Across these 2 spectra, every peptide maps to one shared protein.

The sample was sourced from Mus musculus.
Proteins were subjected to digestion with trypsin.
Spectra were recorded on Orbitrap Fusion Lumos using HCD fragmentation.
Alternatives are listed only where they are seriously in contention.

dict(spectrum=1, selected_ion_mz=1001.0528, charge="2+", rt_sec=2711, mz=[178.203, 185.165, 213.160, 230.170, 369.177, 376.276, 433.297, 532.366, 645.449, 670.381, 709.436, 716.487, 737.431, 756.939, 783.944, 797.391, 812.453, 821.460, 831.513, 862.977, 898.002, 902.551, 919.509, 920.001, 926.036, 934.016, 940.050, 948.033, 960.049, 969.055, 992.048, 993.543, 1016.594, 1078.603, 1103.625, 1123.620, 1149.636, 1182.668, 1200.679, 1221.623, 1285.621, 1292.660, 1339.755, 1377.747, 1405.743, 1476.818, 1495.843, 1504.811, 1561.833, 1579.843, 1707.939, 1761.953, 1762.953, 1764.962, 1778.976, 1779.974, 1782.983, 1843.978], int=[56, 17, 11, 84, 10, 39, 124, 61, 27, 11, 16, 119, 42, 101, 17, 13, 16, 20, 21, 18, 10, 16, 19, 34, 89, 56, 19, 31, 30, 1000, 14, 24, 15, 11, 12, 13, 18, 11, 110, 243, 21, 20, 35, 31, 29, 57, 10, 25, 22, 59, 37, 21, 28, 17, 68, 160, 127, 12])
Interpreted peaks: y1 at 376.276, y2 at 433.297, y3 at 532.366, y4 at 645.449, y5 at 716.487, y6 at 831.513, y7 at 902.551, y8 at 1016.594, y9 at 1103.625, y10 at 1200.679, y13++ at 756.939, y14++ at 821.460, b2 at 213.160, b12 at 1285.621, y10-H2O at 1182.668, y11-NH3 at 1339.755, y11-NH3++ at 670.381, y13-NH3 at 1495.843, y14-H2O++ at 812.453, b7-CH4SO at 737.431, b12-CH4SO at 1221.623, b13-CH4SO at 1292.660, b14-CH4SO at 1405.743, b15-CH4SO at 1504.811, b16-CH4SO at 1561.833, a2 at 185.165, parent-CH4SO++ at 969.055, parent-H2O++ at 992.048, whole tag at 230.170
Peptide call: VLM[Oxidation]EGVRPSNADALVGK[TMT6plex] - secure, 99%

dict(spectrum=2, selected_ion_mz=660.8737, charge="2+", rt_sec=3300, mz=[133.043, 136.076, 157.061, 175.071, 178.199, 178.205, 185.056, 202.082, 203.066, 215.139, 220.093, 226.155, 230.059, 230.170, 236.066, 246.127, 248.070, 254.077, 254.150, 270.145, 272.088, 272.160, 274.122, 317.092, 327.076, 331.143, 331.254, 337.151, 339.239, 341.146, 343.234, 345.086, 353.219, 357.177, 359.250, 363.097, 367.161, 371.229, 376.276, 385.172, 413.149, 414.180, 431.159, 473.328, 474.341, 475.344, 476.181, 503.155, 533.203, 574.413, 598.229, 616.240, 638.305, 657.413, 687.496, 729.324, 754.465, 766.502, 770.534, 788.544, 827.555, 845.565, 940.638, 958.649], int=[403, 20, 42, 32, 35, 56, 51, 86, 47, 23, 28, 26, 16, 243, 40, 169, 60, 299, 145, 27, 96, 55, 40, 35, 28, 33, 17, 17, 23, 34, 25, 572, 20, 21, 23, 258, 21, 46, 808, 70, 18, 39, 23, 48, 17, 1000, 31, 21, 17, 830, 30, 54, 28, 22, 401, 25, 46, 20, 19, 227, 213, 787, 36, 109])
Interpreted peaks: y1 at 376.276, y2 at 475.344, y3 at 574.413, y4 at 687.496, y5 at 788.544, y6 at 845.565, y7 at 958.649, b2 at 203.066, b3 at 363.097, b4 at 476.181, b5 at 533.203, y1-NH3 at 359.250, y5-H2O at 770.534, y6-H2O at 827.555, y7-H2O at 940.638, b2-H2O at 185.056, b3-H2O at 345.086, b6-H2O at 616.240, b7-H2O at 729.324, a2 at 175.071, internal-TL at 215.139, internal-SC[Carbamidomethyl]-H2O at 230.059, internal-C[Carbamidomethyl]I-CO at 246.127, internal-SC[Carbamidomethyl] at 248.070, internal-IGT-H2O at 254.150, internal-IGT at 272.160, internal-C[Carbamidomethyl]I at 274.122, internal-C[Carbamidomethyl]IG at 331.143, internal-GTLV at 371.229, immonium C(cam) at 133.043, whole tag at 230.170
Peptide call: DSC[Carbamidomethyl]IGTLVVK[TMT6plex] - secure, 99%

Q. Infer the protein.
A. Complement C3 (C3, P01027).